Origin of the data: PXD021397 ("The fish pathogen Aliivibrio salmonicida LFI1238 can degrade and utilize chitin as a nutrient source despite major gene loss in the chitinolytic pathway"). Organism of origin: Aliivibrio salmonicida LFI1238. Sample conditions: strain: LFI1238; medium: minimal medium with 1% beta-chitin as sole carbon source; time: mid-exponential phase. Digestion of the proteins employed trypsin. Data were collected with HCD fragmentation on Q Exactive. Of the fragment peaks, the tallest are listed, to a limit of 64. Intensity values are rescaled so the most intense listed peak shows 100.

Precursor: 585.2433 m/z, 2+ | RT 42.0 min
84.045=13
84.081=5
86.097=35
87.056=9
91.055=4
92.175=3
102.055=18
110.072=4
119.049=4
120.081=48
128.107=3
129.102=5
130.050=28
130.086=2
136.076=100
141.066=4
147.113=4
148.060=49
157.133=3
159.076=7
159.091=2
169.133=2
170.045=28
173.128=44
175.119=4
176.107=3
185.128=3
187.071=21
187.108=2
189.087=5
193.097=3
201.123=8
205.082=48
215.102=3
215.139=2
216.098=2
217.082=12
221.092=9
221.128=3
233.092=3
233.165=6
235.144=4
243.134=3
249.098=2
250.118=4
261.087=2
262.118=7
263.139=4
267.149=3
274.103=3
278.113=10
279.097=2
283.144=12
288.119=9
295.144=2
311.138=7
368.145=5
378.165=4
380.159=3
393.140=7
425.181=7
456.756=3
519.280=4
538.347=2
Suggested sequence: YFNYDVYGE - 0.99
Modified residues: none | Theoretical neutral mass: 1168.4713 Da | From protein: Arginine/ornithine periplasmic binding protein-dependent transporter (aotJ, B6EH61) | Species: Aliivibrio salmonicida | Order not shown by the fragments: Y1-F2, Y4-V6
Identified fragments:
immonium Y: 136.08
y1: 148.06
y2: 205.08
immonium F: 120.08
y1-H2O: 130.05
y2-H2O: 187.07
immonium E: 102.06
immonium E-H2O: 84.05
a2: 283.14
internal NY: 278.11
immonium N: 87.06
internal YG: 221.09
internal NYD: 393.14
b2: 311.14
internal FN: 262.12
b3: 425.18
y3: 368.15
internal VY-CO: 235.14
internal YDV: 378.17
internal NY-CO: 250.12
internal VY: 263.14
internal YG-CO: 193.10
internal DV: 215.10
internal YD: 279.10
internal DV-CO: 187.11